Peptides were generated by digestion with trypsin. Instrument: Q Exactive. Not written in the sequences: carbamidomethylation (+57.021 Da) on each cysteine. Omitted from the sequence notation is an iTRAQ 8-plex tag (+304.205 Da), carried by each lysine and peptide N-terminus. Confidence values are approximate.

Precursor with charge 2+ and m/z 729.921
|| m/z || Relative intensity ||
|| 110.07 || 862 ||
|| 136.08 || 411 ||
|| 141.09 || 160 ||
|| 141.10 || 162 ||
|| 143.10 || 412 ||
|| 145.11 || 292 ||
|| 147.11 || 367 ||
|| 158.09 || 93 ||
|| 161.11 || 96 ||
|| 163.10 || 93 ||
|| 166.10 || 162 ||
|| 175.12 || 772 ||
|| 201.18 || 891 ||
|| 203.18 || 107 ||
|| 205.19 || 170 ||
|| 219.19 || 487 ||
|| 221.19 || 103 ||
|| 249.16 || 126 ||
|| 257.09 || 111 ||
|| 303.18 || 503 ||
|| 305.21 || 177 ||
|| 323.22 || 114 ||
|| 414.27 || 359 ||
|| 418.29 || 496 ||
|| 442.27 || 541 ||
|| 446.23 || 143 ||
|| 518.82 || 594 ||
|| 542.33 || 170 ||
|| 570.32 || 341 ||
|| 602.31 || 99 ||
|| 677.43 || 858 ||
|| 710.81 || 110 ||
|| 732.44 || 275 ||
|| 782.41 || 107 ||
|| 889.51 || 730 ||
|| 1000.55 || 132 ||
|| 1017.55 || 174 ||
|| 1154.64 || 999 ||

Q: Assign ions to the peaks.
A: y1 +R (175.12) | y5 (677.43) | y7 +PD (889.51) | y8 +Q (1017.55) | b1 +H (442.27) | b2 +Q (570.32) | b4 +PD (782.41) | y1-NH3 (158.09) | y8-NH3 (1000.55) | a1 (414.27) | a2 (542.33) | H immonium (110.07) | Y immonium (136.08) | tag ion (305.21)

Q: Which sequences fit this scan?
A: HQPDLIYLR
Est. probability: 0.95

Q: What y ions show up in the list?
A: y1, y5, y7 and y8.

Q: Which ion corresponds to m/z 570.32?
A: m/z 570.32 is due to b2, that is, the first 2 residues (HQ), charge 1+.